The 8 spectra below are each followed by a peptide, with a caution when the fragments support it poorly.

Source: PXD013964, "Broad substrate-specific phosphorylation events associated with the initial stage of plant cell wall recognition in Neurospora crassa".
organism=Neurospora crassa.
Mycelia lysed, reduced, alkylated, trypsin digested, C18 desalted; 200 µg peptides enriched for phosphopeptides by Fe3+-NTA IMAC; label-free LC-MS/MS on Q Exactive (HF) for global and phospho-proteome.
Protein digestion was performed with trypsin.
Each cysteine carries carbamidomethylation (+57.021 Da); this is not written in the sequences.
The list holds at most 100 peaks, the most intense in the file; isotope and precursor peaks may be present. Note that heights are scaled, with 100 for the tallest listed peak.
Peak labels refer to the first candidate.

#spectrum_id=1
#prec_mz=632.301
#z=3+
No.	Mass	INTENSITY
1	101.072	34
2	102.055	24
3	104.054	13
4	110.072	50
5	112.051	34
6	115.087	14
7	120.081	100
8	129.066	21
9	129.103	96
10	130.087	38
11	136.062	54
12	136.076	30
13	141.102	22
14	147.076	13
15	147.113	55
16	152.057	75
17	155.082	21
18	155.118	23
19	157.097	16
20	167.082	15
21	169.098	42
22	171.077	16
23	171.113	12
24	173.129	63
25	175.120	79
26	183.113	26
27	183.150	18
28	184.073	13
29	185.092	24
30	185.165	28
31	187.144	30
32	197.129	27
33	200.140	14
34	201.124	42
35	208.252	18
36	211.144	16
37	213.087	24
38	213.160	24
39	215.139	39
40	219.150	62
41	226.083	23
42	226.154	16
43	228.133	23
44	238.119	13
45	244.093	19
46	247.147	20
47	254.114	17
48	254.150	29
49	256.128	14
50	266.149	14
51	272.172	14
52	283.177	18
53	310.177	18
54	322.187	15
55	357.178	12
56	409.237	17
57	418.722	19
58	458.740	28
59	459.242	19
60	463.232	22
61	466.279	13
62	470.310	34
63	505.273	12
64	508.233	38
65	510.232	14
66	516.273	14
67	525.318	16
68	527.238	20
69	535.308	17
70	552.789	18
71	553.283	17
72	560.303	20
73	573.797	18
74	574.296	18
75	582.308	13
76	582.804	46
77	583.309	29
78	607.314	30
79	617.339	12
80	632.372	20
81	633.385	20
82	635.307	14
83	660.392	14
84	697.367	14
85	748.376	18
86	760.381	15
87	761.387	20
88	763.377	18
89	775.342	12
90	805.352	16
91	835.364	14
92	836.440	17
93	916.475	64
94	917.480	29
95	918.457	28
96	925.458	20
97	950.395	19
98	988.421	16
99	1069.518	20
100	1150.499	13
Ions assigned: y(1)+ +K = 147.11, y(2)+ +Y = 310.18, y(3)+ +V = 409.24, y(5)+ +HA = 617.34, y(6)+ +M = 748.38, y(8)+ +PA = 916.48, y(8)++ = 458.74, b(2)+ +IT = 215.14, y(1)-H2O+ = 129.10, y(1)-NH3+ = 130.09, y(2)-NH3++ = 147.08, b(2)-H2O+ = 197.13, a(2)+ = 187.14, immonium Q = 101.07, immonium M = 104.05, immonium H = 110.07, immonium Y = 136.08, y(8)++ 13C = 459.24, y(8)+ 13C = 917.48
Best candidate: ITS(+79.97)PSQQGVPAMHAVYK with an M+1 precursor
Match probability: 0.35
Alternative assignments: GLHPVMPAS(+79.97)WRWSYK, probability 0.15; another sequence or form, probability 0.50

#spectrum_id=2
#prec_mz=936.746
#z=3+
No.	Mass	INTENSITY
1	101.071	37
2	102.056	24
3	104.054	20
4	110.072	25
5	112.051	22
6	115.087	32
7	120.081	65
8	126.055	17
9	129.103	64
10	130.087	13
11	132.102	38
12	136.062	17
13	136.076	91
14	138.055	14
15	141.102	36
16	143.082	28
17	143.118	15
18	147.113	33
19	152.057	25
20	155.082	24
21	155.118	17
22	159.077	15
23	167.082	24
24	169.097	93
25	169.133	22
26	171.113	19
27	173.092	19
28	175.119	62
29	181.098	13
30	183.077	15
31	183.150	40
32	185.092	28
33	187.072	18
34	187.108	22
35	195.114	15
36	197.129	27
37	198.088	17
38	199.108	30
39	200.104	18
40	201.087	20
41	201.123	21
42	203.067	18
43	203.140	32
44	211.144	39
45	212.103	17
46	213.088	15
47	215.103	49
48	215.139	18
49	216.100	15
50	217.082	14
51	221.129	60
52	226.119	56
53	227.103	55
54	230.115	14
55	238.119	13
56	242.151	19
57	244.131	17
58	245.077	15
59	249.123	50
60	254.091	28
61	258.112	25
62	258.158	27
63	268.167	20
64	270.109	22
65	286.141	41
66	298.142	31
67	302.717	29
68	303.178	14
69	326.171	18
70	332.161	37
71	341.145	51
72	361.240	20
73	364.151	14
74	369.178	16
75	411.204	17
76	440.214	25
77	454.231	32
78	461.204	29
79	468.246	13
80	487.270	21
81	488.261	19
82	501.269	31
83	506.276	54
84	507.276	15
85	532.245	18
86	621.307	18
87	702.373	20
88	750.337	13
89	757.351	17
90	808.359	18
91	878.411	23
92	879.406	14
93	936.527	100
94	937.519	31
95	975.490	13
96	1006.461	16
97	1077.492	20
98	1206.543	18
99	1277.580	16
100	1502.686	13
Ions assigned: no ion series assigned
Best candidate: unidentified

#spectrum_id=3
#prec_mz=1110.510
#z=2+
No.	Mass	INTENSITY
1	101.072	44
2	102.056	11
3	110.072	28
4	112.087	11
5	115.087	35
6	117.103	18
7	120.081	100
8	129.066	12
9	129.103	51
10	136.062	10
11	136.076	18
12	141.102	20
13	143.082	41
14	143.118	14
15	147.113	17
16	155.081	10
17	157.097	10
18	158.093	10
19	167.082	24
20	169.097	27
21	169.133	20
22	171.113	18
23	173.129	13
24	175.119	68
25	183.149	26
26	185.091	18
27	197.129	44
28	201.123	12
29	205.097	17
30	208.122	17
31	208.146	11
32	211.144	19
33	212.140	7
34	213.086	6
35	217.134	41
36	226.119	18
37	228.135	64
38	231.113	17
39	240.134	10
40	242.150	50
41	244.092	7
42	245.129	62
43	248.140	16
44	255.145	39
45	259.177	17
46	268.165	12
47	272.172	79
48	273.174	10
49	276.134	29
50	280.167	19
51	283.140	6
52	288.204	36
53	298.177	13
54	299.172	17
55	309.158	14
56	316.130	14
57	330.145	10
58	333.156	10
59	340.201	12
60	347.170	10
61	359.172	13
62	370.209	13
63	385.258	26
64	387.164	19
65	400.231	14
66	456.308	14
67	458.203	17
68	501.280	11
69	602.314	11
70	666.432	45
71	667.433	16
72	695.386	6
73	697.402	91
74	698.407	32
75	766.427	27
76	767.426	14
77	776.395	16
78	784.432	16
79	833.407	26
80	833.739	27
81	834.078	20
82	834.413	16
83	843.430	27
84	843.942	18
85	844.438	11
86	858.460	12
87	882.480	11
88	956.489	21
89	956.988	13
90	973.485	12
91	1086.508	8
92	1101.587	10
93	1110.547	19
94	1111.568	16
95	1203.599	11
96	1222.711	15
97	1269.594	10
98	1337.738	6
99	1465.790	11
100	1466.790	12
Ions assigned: no ion series assigned
Best candidate: no confident match

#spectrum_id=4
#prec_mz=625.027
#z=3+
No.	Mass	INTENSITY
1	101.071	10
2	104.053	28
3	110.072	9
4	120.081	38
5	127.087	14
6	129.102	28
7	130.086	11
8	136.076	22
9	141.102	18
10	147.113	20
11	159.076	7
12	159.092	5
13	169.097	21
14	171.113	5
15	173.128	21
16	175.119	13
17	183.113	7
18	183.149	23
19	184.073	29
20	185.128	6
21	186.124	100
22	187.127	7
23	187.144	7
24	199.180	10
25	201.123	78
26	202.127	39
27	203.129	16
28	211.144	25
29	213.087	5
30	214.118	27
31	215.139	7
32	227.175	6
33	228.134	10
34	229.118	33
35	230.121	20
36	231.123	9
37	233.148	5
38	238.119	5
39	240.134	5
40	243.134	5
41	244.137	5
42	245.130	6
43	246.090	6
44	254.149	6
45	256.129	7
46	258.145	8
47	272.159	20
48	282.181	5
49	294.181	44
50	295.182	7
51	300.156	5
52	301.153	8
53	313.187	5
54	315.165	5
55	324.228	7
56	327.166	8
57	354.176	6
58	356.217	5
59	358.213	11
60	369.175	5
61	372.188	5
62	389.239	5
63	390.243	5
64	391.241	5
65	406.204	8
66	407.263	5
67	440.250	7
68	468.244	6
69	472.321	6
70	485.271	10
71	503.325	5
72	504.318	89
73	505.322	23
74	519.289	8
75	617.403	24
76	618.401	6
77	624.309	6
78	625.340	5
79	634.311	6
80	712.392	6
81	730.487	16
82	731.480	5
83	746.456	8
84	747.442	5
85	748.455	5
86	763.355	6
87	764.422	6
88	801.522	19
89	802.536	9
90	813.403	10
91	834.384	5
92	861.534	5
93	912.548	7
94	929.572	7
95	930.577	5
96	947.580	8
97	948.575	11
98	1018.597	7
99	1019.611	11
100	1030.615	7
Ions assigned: no ion series assigned
Best candidate: no reliable match

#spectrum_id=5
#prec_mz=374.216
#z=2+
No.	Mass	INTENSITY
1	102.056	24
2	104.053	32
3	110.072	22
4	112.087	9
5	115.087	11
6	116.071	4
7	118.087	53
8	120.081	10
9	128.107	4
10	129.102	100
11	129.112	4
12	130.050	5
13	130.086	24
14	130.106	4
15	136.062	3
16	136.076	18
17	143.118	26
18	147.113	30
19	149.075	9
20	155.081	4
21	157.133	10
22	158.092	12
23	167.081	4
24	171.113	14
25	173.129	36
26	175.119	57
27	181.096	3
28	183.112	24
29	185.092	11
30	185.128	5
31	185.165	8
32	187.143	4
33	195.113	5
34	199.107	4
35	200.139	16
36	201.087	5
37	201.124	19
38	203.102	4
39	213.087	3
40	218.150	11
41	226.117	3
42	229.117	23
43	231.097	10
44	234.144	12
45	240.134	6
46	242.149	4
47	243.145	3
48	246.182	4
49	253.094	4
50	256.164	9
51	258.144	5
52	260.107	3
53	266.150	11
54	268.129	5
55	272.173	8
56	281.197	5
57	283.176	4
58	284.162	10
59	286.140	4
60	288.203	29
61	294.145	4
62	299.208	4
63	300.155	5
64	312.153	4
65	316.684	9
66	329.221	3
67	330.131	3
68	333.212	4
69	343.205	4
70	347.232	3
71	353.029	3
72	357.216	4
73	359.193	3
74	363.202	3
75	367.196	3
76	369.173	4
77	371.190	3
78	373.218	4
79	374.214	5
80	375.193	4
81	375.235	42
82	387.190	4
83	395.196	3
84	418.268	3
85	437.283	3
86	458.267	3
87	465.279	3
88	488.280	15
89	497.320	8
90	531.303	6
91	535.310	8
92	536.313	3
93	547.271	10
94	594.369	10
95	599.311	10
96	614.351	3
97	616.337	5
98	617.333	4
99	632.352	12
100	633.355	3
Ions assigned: y(1)+ +K = 147.11, y(2)+ +S = 234.14, y(3)+ +L = 347.23, y(4)+ +A = 418.27, b(2)+ +ET = 231.10, y(1)-H2O+ = 129.10, y(1)-NH3+ = 130.09, y(3)-H2O+ = 329.22, y(4)-NH3++ = 201.12, b(2)-H2O+ = 213.09, b(3)-H2O+ = 312.15, a(1)+ = 102.06, a(2)+ = 203.10, precursor++ = 374.21
Best candidate: ETVALSK
Match probability: 0.55
Alternative assignments: another sequence or form, probability 0.45

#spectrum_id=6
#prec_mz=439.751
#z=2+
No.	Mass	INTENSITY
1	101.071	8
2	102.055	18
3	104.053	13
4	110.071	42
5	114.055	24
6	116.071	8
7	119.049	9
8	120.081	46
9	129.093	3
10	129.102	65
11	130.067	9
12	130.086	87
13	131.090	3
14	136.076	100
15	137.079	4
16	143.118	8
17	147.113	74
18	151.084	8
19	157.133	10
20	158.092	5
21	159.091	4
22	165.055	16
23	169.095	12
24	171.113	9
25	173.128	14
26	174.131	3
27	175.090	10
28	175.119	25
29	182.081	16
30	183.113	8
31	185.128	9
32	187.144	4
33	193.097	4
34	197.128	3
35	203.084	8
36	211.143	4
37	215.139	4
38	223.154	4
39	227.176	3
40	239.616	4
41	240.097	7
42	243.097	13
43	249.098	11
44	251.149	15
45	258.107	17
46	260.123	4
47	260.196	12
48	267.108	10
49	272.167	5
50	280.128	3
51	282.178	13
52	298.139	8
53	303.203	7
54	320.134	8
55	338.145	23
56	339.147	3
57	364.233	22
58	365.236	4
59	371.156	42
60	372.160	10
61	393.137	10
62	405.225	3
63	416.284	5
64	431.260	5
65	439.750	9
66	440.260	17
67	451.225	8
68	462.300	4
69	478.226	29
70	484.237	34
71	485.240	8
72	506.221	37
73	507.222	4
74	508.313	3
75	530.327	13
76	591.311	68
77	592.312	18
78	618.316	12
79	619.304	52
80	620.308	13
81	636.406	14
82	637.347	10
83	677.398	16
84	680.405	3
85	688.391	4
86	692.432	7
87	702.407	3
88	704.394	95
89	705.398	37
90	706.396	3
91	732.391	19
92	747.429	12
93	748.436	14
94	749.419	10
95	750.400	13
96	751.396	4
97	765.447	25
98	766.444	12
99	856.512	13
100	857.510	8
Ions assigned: no ion series assigned
Best candidate: not identified

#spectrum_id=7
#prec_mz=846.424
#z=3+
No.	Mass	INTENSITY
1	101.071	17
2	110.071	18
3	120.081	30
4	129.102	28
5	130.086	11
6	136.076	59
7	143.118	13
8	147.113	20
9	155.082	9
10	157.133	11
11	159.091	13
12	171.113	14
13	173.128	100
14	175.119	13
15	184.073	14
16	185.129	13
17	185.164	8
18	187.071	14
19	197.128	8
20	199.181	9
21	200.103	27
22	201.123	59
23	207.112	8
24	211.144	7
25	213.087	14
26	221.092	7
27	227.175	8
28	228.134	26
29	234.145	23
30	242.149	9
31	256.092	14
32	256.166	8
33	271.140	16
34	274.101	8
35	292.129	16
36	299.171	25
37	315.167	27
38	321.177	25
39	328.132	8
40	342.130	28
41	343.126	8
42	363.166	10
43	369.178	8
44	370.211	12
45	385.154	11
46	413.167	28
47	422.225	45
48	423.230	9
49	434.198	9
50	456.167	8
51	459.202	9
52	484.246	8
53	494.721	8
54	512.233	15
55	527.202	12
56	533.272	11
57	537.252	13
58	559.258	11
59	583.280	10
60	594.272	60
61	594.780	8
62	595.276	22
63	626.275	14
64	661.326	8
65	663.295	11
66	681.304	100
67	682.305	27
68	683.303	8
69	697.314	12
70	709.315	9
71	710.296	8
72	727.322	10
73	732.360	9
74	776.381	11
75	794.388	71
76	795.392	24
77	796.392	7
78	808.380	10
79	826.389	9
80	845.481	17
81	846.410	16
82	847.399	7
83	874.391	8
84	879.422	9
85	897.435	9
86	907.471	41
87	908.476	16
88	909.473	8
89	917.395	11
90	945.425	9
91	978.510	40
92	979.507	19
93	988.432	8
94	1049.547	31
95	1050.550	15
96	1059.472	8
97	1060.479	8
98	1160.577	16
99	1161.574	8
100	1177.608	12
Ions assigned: no ion series assigned
Best candidate: no peptide assigned

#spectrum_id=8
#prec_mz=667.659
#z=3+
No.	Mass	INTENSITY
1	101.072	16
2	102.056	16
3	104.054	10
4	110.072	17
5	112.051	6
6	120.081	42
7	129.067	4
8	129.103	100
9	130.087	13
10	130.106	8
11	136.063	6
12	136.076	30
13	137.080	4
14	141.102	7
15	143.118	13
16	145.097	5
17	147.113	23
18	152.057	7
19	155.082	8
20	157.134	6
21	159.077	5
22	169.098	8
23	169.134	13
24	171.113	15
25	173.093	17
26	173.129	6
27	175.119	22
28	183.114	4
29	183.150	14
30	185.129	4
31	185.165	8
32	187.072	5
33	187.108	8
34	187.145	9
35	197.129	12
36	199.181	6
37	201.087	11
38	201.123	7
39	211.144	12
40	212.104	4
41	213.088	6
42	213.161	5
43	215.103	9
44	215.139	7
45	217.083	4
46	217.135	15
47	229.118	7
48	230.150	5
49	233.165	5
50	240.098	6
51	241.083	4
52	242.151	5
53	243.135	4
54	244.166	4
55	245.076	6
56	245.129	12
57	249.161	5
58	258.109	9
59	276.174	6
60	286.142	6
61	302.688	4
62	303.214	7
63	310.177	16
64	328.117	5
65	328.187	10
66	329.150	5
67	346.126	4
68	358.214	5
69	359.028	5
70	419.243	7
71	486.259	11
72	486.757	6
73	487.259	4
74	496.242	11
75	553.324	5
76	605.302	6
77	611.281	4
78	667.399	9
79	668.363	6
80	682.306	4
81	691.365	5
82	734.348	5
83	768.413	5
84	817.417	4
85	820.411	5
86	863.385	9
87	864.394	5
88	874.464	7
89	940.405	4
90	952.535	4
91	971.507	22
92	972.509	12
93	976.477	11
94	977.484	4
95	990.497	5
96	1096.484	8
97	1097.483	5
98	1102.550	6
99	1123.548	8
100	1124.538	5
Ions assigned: no ion series assigned
Best candidate: none found